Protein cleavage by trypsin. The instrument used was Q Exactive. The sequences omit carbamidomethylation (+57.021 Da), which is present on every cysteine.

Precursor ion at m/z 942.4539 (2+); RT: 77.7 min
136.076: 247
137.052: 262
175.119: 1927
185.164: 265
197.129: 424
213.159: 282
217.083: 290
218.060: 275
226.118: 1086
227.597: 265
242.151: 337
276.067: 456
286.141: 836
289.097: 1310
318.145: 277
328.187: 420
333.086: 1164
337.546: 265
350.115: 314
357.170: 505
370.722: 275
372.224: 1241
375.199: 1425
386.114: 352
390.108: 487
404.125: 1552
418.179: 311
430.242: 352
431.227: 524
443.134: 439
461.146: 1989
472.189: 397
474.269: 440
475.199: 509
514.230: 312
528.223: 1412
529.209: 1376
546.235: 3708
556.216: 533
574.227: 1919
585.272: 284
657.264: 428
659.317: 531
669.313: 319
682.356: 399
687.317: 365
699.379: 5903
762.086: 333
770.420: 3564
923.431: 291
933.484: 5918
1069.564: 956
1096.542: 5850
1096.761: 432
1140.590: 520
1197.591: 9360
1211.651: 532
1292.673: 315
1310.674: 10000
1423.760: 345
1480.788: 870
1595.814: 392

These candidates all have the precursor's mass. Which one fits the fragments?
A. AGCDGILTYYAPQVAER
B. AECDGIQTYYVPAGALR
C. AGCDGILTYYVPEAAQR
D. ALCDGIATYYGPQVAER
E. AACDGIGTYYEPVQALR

A, namely AGCDGILTYYAPQVAER. Per candidate, the matched b and y ions number 17 for A, 1 for B, 14 for C, 4 for D and 1 for E.

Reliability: near certain
Fragment annotation:
- 136.08: Imm-Y
- 175.12: y1
- 218.06: GC internal
- 226.12: PQ internal
- 276.07: CD internal
- 286.14: DGI internal
- 289.10: b3
- 333.09: GCD internal
- 375.20: y3
- 386.11: b4-18
- 390.11: GCDG internal
- 404.13: b4
- 443.13: b5-18
- 461.15: b5
- 474.27: y4
- 546.24: a6
- 556.22: b6-18
- 574.23: b6
- 659.32: a7
- 669.31: b7-18
- 682.36: y6-17
- 687.32: b7
- 699.38: y6
- 770.42: y7
- 933.48: y8
- 1096.54: y9
- 1197.59: y10
- 1292.67: y11-18
- 1310.67: y11
- 1423.76: y12
- 1480.79: y13
- 1595.81: y14